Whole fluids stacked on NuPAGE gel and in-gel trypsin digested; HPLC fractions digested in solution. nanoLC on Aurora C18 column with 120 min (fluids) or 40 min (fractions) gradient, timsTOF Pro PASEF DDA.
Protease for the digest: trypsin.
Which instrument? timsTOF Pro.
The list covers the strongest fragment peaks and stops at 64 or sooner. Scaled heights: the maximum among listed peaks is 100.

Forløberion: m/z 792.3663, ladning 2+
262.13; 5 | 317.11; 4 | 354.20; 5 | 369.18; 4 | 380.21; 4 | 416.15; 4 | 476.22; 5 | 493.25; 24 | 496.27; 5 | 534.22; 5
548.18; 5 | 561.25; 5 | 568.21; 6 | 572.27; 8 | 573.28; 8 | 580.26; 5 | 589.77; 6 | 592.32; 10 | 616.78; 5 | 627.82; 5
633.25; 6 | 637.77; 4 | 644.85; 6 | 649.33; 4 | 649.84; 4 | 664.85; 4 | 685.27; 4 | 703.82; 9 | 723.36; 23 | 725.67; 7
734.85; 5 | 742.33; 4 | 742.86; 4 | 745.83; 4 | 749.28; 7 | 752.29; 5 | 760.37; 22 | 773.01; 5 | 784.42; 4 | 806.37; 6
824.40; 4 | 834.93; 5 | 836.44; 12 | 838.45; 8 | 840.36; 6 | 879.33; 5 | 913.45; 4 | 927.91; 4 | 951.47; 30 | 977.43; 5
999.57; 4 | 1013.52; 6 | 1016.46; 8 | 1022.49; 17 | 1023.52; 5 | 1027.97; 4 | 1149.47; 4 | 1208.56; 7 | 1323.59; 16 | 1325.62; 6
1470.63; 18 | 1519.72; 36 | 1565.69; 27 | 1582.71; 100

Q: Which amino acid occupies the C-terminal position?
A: That is arginine (R).

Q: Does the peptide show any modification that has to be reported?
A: Yes, the peptide bears oxidation on M2.

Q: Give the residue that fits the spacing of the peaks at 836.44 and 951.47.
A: The peaks are 115.03 apart, matching aspartate (D) with residue mass 115.03.

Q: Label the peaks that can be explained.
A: 493.25 -> y4; 592.32 -> y5 +V; 723.36 -> y6 +M; 836.44 -> y7 +I; 951.47 -> y8 +D; 1022.49 -> y9 +A; 1208.56 -> y11 +GE; 1323.59 -> y12 +D; 1470.63 -> y13 +M[Oxidation]; 633.25 -> b6; 476.22 -> y4-NH3; 369.18 -> b4-CH4SO

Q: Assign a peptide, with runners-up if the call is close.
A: IM[Oxidation]DGEADIMVNFGR
Reliability: very strong, 99%

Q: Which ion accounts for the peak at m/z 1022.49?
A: mz=1022.49; ion=y9; description=the last 9 residues (ADIMVNFGR), charge 1+

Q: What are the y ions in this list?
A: y4, y5, y6, y7, y8, y9, y11, y12 and y13.